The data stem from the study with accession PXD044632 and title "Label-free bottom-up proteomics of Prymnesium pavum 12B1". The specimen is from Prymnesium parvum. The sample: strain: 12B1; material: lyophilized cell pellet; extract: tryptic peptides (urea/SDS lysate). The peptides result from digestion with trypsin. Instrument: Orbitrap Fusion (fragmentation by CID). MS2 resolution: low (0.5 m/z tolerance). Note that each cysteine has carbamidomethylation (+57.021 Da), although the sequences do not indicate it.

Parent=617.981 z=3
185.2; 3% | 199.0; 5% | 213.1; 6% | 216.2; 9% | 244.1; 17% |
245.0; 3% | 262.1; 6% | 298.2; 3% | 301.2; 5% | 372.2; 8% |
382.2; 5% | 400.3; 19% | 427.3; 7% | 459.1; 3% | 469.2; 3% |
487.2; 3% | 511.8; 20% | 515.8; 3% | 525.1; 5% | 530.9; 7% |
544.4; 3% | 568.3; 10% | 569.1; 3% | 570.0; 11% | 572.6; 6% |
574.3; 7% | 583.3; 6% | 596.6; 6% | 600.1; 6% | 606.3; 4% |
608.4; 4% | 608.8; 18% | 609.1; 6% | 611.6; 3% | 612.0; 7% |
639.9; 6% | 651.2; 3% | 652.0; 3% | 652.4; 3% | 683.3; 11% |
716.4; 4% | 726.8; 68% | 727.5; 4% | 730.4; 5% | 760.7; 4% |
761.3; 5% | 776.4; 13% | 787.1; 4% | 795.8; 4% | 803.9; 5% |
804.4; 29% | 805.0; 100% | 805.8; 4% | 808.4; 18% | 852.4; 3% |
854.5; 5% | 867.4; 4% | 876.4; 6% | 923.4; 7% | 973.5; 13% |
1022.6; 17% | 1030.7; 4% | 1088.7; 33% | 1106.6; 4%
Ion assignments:
ion	m/z
y6	716.4
y11(2+)	639.9
y12(2+)	683.3
y13(2+)	726.8
y14(2+)	776.4
y15(2+)	805.0
y16(2+)	854.5
y16(3+)	570.0
b3	244.1
b4	301.2
b5	400.3
b6	487.2
y8-H2O	973.5
a3	216.2
a5	372.2
b13-H2O(2+) or b13-NH3(2+)	608.8
Top hit: SGVGVSSMGVM(+15.99)KPELVMK
Reliability: uncertain
Alternative assignments: SGVGVSSM(+15.99)GVMKPELVMK - outside chance; SGVGVSSMGVMKPELVM(+15.99)K - outside chance
Protein match: V-type proton ATPase proteolipid subunit (AB1Y20_009433, A0AB34K3X4)
Location: 36-53